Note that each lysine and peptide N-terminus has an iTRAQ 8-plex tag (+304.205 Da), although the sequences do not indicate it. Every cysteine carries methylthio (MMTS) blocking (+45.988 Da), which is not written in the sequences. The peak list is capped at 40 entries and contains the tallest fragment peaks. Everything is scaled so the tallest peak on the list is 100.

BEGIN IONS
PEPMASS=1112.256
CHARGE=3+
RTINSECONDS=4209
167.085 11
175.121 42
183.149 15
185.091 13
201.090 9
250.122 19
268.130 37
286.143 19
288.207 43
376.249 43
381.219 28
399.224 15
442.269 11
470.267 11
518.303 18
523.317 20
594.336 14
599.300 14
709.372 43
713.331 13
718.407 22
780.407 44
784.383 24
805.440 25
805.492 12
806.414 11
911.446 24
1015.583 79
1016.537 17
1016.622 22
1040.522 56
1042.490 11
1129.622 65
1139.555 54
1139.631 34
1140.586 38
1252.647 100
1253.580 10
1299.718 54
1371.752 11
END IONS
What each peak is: 1252.647 b9, 1015.583 y9, 1129.622 y10, 1040.522 b7, 1139.555 b8, 1299.718 y12, 780.407 b5, 376.249 b1, 288.207 y2, 709.372 b4, 175.121 y1, 1139.631 y22-17^2, 805.440 y7, 911.446 b6, 718.407 y6, 523.317 b2, 518.303 y4, 399.224 internal-IPST, 599.300 internal-PSTLAE, 185.091 internal-PS
Match: AFADAMEVIPSTLAENAGLNPISTVTELR
Reliability: almost certain, 99%
Next best: none close
Modified residues: only the fixed ones
Molecular formula: C139[13C]7H240N37[15N]O48S
Calculated monoisotopic mass: 3333.7433 Da
Intensity explained: 70%
Bond coverage: 16 of 28
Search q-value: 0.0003
Organism: Homo sapiens
Stretches of unproven order: A3-D4, P10-A17, G18-L19, P21-I22, T24-V25, T26-E27

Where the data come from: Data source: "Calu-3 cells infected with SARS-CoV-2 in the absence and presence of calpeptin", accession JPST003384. This sample is of Homo sapiens origin. Conditions of this sample: strain: Calu-3; material: cells. Proteins were proteolysed with trypsin. The experiment used TripleTOF 5600 as its mass spectrometer.